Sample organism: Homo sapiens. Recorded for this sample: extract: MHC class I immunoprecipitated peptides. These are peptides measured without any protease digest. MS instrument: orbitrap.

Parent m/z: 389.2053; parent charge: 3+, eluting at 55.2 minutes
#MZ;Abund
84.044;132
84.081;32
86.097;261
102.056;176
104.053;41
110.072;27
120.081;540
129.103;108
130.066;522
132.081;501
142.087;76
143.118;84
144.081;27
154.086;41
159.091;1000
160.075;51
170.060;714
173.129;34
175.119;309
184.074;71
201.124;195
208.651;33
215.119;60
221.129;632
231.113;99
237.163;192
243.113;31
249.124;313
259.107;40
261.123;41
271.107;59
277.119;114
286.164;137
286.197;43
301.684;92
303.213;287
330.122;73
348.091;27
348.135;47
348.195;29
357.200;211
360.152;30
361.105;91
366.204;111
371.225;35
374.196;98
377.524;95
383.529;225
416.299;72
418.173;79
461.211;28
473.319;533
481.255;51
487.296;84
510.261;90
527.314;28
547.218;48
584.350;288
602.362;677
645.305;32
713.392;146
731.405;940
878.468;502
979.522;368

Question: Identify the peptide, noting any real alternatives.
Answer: WTFEEGIKR
Confidence in the match: 0.99

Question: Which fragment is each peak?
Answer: [(84.044, "imm(E-H2O)"), (84.081, "imm(K-NH3)"), (86.097, "imm(L/I)"), (102.056, "imm(E)"), (120.081, "imm(F)"), (159.091, "imm(W)"), (175.119, "y1"), (208.651, "y3^2"), (221.129, "internal TF-CO"), (231.113, "internal TF-H2O"), (237.163, "y4^2"), (249.124, "internal TF"), (259.107, "internal FE-H2O"), (277.119, "internal FE"), (301.684, "y5^2"), (303.213, "y2"), (357.200, "y6-H2O^2"), (366.204, "y6^2"), (383.529, "parent-NH3^3"), (416.299, "y3"), (473.319, "y4"), (481.255, "y8-H2O^2"), (584.350, "y5-H2O"), (602.362, "y5"), (713.392, "y6-H2O"), (731.405, "y6"), (878.468, "y7"), (979.522, "y8")]

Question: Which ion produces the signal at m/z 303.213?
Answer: m/z 303.213 corresponds to y2, i.e. the last 2 residues (KR), charge 1+.